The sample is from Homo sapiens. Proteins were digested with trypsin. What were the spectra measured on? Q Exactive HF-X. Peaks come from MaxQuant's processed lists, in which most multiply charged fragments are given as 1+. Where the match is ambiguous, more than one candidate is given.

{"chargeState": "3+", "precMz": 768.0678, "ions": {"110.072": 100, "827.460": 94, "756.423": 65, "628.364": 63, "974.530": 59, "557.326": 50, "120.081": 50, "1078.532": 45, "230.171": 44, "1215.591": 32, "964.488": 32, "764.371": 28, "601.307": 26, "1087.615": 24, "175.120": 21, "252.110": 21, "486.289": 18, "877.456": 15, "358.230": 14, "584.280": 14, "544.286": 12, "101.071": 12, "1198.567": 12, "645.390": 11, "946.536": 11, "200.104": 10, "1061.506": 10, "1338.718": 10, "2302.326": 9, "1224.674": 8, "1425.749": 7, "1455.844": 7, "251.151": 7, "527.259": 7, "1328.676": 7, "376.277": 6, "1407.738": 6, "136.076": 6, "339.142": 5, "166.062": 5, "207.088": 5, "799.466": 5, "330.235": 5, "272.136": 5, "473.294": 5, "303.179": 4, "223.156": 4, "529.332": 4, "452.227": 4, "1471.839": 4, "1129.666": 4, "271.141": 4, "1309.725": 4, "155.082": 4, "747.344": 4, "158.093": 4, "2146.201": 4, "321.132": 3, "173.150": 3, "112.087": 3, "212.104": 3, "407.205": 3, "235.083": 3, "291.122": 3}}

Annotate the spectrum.
175.120 = y1+ +R, 544.286 = y5+, 601.307 = y6+ +G, 764.371 = y7+ +Y, 877.456 = y8+ +L, 964.488 = y9+ +S, 1078.532 = y10+ +N, 1215.591 = y11+ +H, 1328.676 = y12+ +I, 358.230 = b1+ +[+229.1629]-Q, 486.289 = b2+ +Q, 557.326 = b3+ +A, 628.364 = b4+ +A, 756.423 = b5+ +Q, 827.460 = b6+ +A, 974.530 = b7+ +F, 1087.615 = b8+ +I, 1224.674 = b9+ +H, 1338.718 = b10+ +N, 1425.749 = b11+ +S, 158.093 = y1-NH3+, 272.136 = y2-NH3+, 527.259 = y5-NH3+, 584.280 = y6-NH3+, 747.344 = y7-NH3+, 1061.506 = y10-NH3+, 1198.567 = y11-NH3+, 1407.738 = b11-H2O+, 330.235 = a1+, 529.332 = a3+, 799.466 = a6+, 946.536 = a7+, 155.082 = internal-GP, 200.104 = internal-QA, 212.104 = internal-GPG, 223.156 = internal-IH-CO, 251.151 = internal-IH, 252.110 = internal-HN, 271.141 = internal-QAA, 321.132 = internal-HNS-H2O, 339.142 = internal-HNS, 452.227 = internal-IHNS, 101.071 = Imm-Q, 110.072 = Imm-H, 112.087 = Imm-R-NH3, 120.081 = Imm-F, 136.076 = Imm-Y, 230.171 = whole tag

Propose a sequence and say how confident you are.
#1 [+229.1629]-QQAAQAFIHNSLYGPGTNR - 99%

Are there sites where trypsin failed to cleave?
None present.

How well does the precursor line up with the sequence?
The calculated value is m/z 768.0678, and the resulting error is -0.1 ppm.

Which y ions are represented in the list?
y1, y5, y6, y7, y8, y9, y10, y11 and y12.